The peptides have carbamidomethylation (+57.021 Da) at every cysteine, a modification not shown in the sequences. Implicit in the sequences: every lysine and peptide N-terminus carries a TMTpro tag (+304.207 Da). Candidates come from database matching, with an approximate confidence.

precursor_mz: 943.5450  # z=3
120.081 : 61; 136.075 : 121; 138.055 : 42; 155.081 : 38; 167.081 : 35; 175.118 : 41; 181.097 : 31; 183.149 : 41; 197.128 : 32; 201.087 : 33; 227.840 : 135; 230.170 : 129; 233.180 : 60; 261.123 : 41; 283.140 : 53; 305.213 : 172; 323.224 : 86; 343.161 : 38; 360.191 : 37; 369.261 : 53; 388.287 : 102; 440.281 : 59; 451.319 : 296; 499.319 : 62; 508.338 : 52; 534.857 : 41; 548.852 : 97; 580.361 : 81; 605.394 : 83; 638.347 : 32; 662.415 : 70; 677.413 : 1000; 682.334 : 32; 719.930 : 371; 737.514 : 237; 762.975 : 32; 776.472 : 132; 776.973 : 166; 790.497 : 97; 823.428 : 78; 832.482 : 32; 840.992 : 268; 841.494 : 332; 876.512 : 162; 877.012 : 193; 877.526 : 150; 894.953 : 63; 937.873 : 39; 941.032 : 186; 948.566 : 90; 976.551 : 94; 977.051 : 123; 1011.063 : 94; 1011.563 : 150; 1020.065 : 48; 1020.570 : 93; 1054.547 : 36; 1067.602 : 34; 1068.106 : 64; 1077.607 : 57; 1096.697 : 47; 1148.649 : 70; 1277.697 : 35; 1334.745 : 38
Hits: {"KPYVLNDLEAEASLPEK": "almost certain, 99%"}
Precursor error: -0.8 ppm
Bond coverage: 15 of 16
Precursor neutral mass: 2827.613 Da
Order not fixed by the main ion series: P2-Y3
Peak assignments:
imm. Y	136.075
int EA	201.087
int PY	261.123
whole tag	305.213
int LND	343.161
int PYV	360.191
b1^2	369.261
y1	451.319
b3^2	499.319
b4^2	548.852
y2	580.361
b5^2	605.394
b6^2	662.415
y3	677.413
b7^2	719.930
b1	737.514
b8^2	776.472
b8^2 iso1	776.973
y4	790.497
b9-NH3^2	832.482
b9^2	840.992
b9^2 iso1	841.494
b10^2	876.512
b10^2 iso1	877.012
y5	877.526
precursor-NH3^3	937.873
b11^2	941.032
y6	948.566
b12^2	976.551
b12^2 iso1	977.051
b13-H2O^2	1011.063
b13-H2O^2 iso1	1011.563
b13^2	1020.065
b13^2 iso1	1020.570
b14-H2O^2	1067.602
b14-H2O^2 iso1	1068.106
y7	1077.607
b4	1096.697
y8	1148.649
y9	1277.697

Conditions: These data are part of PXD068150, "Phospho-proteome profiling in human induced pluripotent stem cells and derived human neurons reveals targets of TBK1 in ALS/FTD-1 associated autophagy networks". The sample material stems from Homo sapiens. The study identifies TBK1 phosphorylation targets linked to ALS/FTD by comparing isogenic induced pluripotent stem cell lines with different TBK1 genotypes, both as proliferating stem cells and as induced excitatory neurons. Samples were multiplexed with TMTpro 18-plex labels and analysed by phosphoproteomics normalised to protein abundance. Conditions of this sample: method: TMTpro 18-plex, Orbitrap HCD MS2. The protease used was trypsin. Acquired with HCD fragmentation.